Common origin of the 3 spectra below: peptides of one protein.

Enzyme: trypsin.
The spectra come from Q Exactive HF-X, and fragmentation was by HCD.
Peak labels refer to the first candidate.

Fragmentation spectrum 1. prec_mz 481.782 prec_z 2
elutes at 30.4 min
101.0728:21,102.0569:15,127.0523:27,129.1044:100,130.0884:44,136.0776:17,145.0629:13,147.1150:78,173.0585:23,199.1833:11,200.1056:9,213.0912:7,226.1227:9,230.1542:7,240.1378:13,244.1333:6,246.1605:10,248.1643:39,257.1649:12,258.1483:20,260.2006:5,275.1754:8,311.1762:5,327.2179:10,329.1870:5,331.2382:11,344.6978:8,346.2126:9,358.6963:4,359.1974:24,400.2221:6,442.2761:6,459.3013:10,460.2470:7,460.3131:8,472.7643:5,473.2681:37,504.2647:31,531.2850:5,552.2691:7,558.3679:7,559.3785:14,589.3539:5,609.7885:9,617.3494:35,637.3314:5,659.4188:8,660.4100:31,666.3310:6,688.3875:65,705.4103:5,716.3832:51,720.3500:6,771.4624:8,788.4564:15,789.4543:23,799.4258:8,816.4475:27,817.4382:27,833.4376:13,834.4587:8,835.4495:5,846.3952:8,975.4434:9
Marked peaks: 147.1150 y1 +K, 275.1754 y2 +Q, 346.2126 y3 +A, 459.3013 y4 +I, 230.1542 y4++, 504.2647 b4, 617.3494 b5 +I, 688.3875 b6 +A, 344.6978 b6++, 816.4475 b7 +Q, 129.1044 y1-H2O, 130.0884 y1-NH3, 257.1649 y2-H2O, 258.1483 y2-NH3, 329.1870 y3-NH3, 442.2761 y4-NH3, 799.4258 b7-NH3, 589.3539 a5, 788.4564 a7, 473.2681 precursor-NH3++, 101.0728 imm. Q, 102.0569 imm. E
Peptide: RAFEIAQK
Estimated probability: 0.95
Could also be: nothing close

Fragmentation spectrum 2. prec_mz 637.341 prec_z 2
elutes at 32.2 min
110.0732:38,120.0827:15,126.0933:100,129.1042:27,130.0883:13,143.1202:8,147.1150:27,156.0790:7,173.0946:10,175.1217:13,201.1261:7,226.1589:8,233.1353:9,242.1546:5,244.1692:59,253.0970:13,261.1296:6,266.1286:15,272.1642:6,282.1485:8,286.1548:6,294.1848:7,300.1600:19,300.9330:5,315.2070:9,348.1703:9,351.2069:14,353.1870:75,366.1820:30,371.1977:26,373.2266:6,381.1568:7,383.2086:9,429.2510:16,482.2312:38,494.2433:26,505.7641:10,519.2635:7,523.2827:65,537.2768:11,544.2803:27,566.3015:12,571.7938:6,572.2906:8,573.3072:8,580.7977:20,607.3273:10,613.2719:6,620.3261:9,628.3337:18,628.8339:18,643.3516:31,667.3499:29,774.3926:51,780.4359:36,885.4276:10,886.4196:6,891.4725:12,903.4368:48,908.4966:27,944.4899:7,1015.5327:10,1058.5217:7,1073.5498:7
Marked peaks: 147.1150 y1 +K, 294.1848 y2 +F, 351.2069 y3 +G, 566.3015 y5 +SQ, 667.3499 y6 +T, 780.4359 y7 +I, 908.4966 y8 +Q, 523.2827 y9++ +H, 580.7977 y10++ +D, 366.1820 b3 +IDH, 494.2433 b4 +Q, 607.3273 b5 +I, 129.1042 y1-H2O, 130.0883 y1-NH3, 891.4725 y8-NH3, 571.7938 y10-H2O++, 348.1703 b3-H2O, 201.1261 a2, 628.3337 precursor-H2O++, 381.1568 internal DHQ, 110.0732 imm. H, 120.0827 imm. F, 628.8339 precursor-H2O++ M+1
Peptide: IDHQITSQGFK
Estimated probability: 0.99
Could also be: nothing close

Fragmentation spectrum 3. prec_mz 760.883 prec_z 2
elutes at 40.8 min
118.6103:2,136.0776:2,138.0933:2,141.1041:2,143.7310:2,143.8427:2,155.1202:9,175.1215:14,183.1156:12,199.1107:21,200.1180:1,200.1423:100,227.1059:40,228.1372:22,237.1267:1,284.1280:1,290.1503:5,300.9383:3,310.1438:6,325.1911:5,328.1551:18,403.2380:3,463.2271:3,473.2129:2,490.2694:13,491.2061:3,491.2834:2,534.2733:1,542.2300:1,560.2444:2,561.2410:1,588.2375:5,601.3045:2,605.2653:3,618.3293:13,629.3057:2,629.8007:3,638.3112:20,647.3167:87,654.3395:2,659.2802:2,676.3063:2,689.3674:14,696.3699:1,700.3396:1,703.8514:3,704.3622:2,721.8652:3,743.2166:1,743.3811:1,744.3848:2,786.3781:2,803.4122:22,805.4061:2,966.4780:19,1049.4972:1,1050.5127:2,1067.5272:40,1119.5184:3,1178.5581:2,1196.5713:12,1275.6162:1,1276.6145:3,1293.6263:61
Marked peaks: 175.1215 y1 +R, 290.1503 y2 +D, 403.2380 y3 +L, 490.2694 y4 +S, 618.3293 y5 +Q, 689.3674 y6 +A, 803.4122 y7 +N, 966.4780 y8 +Y, 1067.5272 y9 +T, 1196.5713 y10 +E, 1293.6263 y11 +P, 647.3167 y11++, 228.1372 b2 +NL, 325.1911 b3 +P, 601.3045 y5-NH3, 786.3781 y7-NH3, 1178.5581 y10-H2O, 1275.6162 y11-H2O, 638.3112 y11-H2O++, 700.3396 b6-H2O, 200.1423 a2, 199.1107 internal PE-CO, 227.1059 internal PE, 310.1438 internal PET-H2O, 328.1551 internal PET, 605.2653 internal PETYN, 676.3063 internal PETYNA, 136.0776 imm. Y
Peptide: NLPETYNAQSLDR
Estimated probability: 0.99
Could also be: nothing close

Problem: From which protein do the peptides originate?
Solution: Protein DltD (dltD, A0A291KH91, Brochothrix thermosphacta).

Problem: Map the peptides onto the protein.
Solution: NLPETYNAQSLDR (237-249), RAFEIAQK (250-257), IDHQITSQGFK (343-353).

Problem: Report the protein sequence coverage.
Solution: The covered part amounts to 32 of 414 residues (8%).